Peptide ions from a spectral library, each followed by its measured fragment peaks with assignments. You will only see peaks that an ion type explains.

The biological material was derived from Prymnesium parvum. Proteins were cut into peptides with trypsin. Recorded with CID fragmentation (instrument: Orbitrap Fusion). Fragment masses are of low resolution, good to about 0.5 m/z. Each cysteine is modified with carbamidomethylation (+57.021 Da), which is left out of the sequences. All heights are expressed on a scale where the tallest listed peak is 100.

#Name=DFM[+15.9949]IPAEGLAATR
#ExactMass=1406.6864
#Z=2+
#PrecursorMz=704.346
# m/z,intensità,assegnazione
410.1,39,b3
418.4,5,y4
490.9,8,y10-H2O²⁺
495.2,7,a4
523.2,37,b4
588.4,7,y6
695.4,22,precursor-H2O²⁺
885.5,100,y9
980.5,9,y10-H2O
981.6,20,y10-NH3
990.6,5,b9
998.7,10,y10
1128.6,15,y11-NH3
Probability correct: 99%

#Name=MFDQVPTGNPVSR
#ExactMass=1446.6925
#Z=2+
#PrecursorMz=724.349
# m/z,intensità,assegnazione
262.2,2,y2
394.1,3,b3
458.3,7,y4
522.2,4,b4
572.3,3,y5
576.3,2,y11-H2O²⁺
593.3,5,a5
604.3,10,b5-NH3
605.3,3,b5-NH3 M+1
621.3,49,b5
622.2,10,b5 M+1
715.3,8,precursor-H2O²⁺
730.4,3,y7
827.5,100,y8
828.4,30,y8 M+1
926.6,4,y9
990.4,4,b9
991.5,2,b9 M+1
Probability correct: 99%